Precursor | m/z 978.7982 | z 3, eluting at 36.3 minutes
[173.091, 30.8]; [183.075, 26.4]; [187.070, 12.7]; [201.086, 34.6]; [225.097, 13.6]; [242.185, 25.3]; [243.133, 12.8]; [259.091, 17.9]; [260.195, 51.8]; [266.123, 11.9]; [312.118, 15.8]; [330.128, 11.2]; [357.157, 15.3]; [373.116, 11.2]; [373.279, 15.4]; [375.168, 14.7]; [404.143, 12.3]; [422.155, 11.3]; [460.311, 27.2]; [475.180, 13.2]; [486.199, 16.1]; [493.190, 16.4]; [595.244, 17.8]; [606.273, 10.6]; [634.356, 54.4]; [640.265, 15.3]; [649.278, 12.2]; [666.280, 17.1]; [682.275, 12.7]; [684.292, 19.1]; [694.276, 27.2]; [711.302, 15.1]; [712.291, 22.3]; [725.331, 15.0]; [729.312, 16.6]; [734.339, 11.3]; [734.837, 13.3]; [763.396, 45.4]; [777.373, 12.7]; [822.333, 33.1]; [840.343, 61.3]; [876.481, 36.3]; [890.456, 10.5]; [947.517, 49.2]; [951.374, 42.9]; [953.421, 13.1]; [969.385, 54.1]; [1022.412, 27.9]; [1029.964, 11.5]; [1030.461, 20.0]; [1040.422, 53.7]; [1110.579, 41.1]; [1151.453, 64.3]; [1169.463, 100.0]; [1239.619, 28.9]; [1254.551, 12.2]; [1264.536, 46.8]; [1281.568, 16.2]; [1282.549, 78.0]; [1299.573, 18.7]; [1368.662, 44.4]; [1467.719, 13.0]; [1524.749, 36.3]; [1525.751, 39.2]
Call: EAEGTSHQEAELKGVEEYAIEC(+71.04)SILK (0.90)
Modified residues: propionamide on C22
Chemical formula: C125H200N32O47S
Calculated monoisotopic mass: 2933.3964 Da
Precursor error: -8.1 ppm
Bond coverage: 20 of 25
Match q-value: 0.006
Protein: Acyl-CoA dehydrogenase domain protein (Fjoh_4756, A5FAM0)
Position in protein: 341-366
Organism: Flavobacterium johnsoniae
Residues the ladder does not order: E1-A2, G4-H7, L25-K26
Assignments:
173.091 → a2
183.075 → b2-H2O
187.070 → EG internal
201.086 → b2
225.097 → SH internal
242.185 → y2-H2O
243.133 → EL internal
259.091 → EE internal
260.195 → y2
266.123 → HQ internal
312.118 → b3-H2O
330.128 → b3
357.157 → C(+71.04)SI-H2O internal
373.279 → y3
375.168 → C(+71.04)SI internal
404.143 → EEY-H2O internal
422.155 → EEY internal
460.311 → y4
493.190 → EEYA internal
634.356 → y5
684.292 → a7
694.276 → b7-H2O
712.291 → b7
725.331 → b14-H2O^2
734.339 → b14^2
734.837 → b14^2 isotope
763.396 → y6
822.333 → b8-H2O
840.343 → b8
876.481 → y7
947.517 → y8
951.374 → b9-H2O
969.385 → b9
1022.412 → b10-H2O
1029.964 → b19^2
1030.461 → b19^2 isotope
1040.422 → b10
1110.579 → y9
1151.453 → b11-H2O
1169.463 → b11
1239.619 → y10
1254.551 → a12
1264.536 → b12-H2O
1281.568 → b23^2
1282.549 → b12
1368.662 → y11
1467.719 → y12
1524.749 → y13
1525.751 → y13 isotope

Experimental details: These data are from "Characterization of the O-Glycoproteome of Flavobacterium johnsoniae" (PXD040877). Species sampled: Flavobacterium johnsoniae UW101. Proteins were cut into peptides with trypsin. For these measurements the instrument was Orbitrap Fusion Lumos.